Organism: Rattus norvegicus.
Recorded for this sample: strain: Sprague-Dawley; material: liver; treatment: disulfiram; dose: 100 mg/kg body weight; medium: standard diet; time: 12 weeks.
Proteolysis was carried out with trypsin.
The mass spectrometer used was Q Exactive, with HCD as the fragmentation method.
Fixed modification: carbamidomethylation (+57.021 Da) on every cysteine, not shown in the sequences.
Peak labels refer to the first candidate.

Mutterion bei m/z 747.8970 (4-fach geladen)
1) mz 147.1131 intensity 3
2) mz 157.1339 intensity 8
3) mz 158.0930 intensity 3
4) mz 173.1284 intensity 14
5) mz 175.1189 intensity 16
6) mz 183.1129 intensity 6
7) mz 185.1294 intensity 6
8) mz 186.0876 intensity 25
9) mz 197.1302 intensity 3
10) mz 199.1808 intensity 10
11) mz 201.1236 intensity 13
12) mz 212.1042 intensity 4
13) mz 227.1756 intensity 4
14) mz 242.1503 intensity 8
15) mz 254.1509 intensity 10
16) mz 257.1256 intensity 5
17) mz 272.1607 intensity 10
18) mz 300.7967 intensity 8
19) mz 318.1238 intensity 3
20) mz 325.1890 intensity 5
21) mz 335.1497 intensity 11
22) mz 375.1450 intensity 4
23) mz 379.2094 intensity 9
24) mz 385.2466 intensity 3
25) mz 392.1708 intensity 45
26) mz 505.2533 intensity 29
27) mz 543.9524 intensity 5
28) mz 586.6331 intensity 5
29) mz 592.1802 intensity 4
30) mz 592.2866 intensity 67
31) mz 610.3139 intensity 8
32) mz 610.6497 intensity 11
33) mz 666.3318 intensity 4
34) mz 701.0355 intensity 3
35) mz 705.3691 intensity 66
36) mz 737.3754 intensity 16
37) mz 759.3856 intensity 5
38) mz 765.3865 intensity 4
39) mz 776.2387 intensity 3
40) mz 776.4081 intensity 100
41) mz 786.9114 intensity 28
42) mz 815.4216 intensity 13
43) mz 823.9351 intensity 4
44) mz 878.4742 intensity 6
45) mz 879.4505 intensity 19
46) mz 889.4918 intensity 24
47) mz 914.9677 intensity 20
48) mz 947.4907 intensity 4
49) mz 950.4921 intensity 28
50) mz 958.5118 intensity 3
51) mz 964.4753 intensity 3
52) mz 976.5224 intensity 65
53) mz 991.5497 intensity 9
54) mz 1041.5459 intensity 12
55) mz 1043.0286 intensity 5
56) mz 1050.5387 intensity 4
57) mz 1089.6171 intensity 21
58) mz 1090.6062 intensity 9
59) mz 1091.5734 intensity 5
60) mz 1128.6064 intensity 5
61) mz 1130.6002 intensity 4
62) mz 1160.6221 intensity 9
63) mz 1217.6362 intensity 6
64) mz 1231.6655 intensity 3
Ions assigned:
776.4081  y7
592.2866  y5
705.3691  y6
976.5224  y9
392.1708  y3
505.2533  y4
786.9114  b16^2+
950.4921  b20^2+
186.0876  int GQ
889.4918  y8
1089.6171  y10
914.9677  b19^2+
879.4505  b18^2+
175.1189  y1
737.3754  b15^2+
173.1284  int TV-28
201.1236  int TV
815.4216  b17^2+
1041.5459  b22-18^2+
610.6497  b19^3+ M+1
335.1497  y2
199.1808  int LI-28
254.1509  int AIS-18
272.1607  int AIS
991.5497  b9
379.2094  b3
242.1503  b2
157.1339  int AI-28
610.3139  b19^3+
185.1294  int AI
878.4742  b8
183.1129  int TV-18
257.1256  int GQA
543.9524  b17^3+
1128.6064  b10
586.6331  b18^3+
759.3856  y7-17
227.1756  int LI
1050.5387  b22^2+
375.1450  y3-17
765.3865  b7
958.5118  y9-18
385.2466  int AISI
158.0930  y1-17
1231.6655  y12
318.1238  y2-17
Top candidate: IQHGETVLIHSGSGGVGQAAISIALSLGCR
Certainty: 99%
Lower-ranked matches: none found
Chemical formula: C127H214N40O41S
Error: -0.7 ppm
Share of listed intensity explained: 90%
Source protein: Fatty acid synthase (Fasn, P12785)
Location: 1659-1688
Observed mass: 2987.559 Da